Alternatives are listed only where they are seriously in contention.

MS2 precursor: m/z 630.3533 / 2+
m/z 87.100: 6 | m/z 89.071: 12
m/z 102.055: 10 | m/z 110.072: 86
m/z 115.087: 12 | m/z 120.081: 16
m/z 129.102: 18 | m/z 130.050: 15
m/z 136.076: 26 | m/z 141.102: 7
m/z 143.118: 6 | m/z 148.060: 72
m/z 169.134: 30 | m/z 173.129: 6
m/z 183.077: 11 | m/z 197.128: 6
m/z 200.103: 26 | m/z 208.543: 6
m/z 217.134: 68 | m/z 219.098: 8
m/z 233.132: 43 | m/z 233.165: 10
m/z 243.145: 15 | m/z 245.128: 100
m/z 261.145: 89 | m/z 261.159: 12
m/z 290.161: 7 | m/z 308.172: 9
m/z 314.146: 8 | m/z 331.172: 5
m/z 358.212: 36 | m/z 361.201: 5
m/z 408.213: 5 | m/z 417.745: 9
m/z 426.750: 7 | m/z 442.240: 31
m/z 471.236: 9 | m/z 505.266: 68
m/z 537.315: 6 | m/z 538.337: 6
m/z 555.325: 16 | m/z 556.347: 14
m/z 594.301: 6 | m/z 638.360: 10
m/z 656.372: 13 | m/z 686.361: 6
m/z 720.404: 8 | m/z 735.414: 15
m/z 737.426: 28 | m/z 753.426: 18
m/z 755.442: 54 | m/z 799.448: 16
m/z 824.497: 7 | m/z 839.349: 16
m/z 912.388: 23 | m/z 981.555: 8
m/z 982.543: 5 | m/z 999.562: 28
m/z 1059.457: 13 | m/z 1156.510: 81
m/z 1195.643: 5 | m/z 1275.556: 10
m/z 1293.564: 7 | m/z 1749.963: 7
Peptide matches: {"AQNKITVPFLE": 0.99}
Modifications: none | Bonds covered: 9 of 10 | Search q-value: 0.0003 | Source protein: Prolyl endopeptidase (PREP, P48147) | Protein positions: 45-55
Marked peaks:
* 102.055 = immonium E
* 120.081 = immonium F
* 130.050 = y1-H2O
* 148.060 = y1
* 183.077 = b2-NH3
* 200.103 = b2
* 261.145 = y2
* 314.146 = b3
* 358.212 = int(PFL)
* 408.213 = y3
* 417.745 = b8-H2O²⁺
* 426.750 = b8²⁺
* 442.240 = b4
* 505.266 = y4
* 537.315 = b5-H2O
* 555.325 = b5
* 638.360 = b6-H2O
* 656.372 = b6
* 737.426 = b7-H2O
* 755.442 = b7
* 981.555 = b9-H2O
* 982.543 = b9-NH3
* 999.562 = b9

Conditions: Species of origin: Homo sapiens. Recorded for this sample: strain: HEK 293T cells (expression host); material: purified recombinant Sgk3 protein; extract: GluC digest. The digesting enzyme was Glu-C. Spectra were acquired on Q Exactive. Fragments with a clear isotope pattern were recalculated as singly charged ions.